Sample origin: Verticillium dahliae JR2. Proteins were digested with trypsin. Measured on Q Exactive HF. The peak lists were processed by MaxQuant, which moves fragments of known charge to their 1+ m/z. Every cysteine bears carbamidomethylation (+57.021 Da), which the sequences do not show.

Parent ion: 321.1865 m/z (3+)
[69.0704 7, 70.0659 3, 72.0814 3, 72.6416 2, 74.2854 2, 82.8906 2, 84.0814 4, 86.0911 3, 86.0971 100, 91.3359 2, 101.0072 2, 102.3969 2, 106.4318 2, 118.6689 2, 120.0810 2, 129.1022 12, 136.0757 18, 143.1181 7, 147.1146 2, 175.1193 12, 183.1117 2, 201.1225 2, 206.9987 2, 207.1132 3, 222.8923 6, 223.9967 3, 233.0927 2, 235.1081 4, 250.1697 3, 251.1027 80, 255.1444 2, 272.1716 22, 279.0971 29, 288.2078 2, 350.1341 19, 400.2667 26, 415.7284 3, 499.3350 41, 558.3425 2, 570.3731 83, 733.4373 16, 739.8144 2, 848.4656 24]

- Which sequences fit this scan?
  IDYAVKPR (99%)

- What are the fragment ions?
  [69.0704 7 [?], 70.0659 3 [Imm-P], 72.0814 3 [Imm-V], 72.6416 2 [?], 74.2854 2 [?], 82.8906 2 [?], 84.0814 4 [Imm-K-NH3], 86.0911 3 [?], 86.0971 100 [Imm-L/I], 91.3359 2 [?], 101.0072 2 [?], 102.3969 2 [?], 106.4318 2 [?], 118.6689 2 [?], 120.0810 2 [?], 129.1022 12 [?], 136.0757 18 [Imm-Y], 143.1181 7 [?], 147.1146 2 [?], 175.1193 12 [y(1)], 183.1117 2 [?], 201.1225 2 [a(2)], 206.9987 2 [?], 207.1132 3 [YA-CO internal], 222.8923 6 [?], 223.9967 3 [?], 233.0927 2 [?], 235.1081 4 [YA internal], 250.1697 3 [y(4)++], 251.1027 80 [DY-CO internal], 255.1444 2 [y(2)-NH3], 272.1716 22 [y(2)], 279.0971 29 [DY internal], 288.2078 2 [?], 350.1341 19 [DYA internal], 400.2667 26 [y(3)], 415.7284 3 [y(7)-H2O++], 499.3350 41 [y(4)], 558.3425 2 [?], 570.3731 83 [y(5)], 733.4373 16 [y(6)], 739.8144 2 [?], 848.4656 24 [y(7)]]

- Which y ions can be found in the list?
  y1, y2, y3, y4, y5, y6 and y7.

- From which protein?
  Probable electron transfer flavoprotein subunit beta (BJF96_g2509, A0AA44WQK7), residues 14 to 21; number of other genes with the same peptide: 1.

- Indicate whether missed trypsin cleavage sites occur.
  None present.